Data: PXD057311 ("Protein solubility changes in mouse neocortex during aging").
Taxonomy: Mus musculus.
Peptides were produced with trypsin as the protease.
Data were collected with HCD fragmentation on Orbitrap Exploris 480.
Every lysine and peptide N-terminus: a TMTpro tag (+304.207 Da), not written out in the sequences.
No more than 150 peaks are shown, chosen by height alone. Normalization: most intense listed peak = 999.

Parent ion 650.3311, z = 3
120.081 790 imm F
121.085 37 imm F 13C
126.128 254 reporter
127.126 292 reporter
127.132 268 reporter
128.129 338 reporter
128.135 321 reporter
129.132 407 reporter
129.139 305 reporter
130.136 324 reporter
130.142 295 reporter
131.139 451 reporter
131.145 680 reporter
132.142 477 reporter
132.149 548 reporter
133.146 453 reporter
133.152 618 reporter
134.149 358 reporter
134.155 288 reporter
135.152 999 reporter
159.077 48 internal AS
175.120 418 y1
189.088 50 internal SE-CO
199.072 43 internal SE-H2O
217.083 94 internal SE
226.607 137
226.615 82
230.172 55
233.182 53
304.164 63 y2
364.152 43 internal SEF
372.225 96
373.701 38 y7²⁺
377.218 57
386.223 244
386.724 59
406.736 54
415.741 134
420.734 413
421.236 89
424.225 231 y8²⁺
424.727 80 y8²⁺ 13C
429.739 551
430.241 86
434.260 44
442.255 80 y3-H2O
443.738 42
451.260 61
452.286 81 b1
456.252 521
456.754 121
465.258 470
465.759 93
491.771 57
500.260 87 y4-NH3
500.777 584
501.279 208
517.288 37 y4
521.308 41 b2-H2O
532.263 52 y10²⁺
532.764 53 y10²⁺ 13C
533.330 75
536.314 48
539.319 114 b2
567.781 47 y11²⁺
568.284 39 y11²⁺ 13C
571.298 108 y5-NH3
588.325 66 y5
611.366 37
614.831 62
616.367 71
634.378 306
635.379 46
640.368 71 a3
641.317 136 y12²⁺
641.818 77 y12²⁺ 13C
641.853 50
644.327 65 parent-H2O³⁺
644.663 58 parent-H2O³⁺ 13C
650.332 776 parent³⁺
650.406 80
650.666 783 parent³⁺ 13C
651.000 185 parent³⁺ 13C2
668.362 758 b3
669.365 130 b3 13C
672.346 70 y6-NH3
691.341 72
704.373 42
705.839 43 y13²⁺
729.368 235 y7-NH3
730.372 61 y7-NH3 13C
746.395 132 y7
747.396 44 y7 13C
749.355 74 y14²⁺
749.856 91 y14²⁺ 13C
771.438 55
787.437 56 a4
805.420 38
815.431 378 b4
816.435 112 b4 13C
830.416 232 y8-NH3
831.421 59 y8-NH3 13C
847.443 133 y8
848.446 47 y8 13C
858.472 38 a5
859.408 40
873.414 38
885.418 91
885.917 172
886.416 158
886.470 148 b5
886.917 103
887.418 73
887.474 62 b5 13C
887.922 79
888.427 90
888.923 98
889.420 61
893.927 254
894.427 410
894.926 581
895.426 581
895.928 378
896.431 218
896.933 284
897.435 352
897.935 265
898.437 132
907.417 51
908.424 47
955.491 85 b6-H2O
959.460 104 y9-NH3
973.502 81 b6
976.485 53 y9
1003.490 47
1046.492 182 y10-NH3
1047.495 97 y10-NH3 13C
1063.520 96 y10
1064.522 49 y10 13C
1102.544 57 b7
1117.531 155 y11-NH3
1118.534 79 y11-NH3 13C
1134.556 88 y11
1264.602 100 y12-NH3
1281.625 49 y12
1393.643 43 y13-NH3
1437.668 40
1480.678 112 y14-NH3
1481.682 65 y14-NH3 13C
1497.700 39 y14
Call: FSEFASETGTAGRER
Match confidence: near certain
Not ruled out: none found
Formula: C77[13C]7H130N22[15N]2O29
Precursor mass error: +5.3 ppm
Backbone bonds with an ion: 12 of 14
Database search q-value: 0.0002
Protein's organism: Mus musculus
Residues the ladder does not order: G9-T10, G12-R13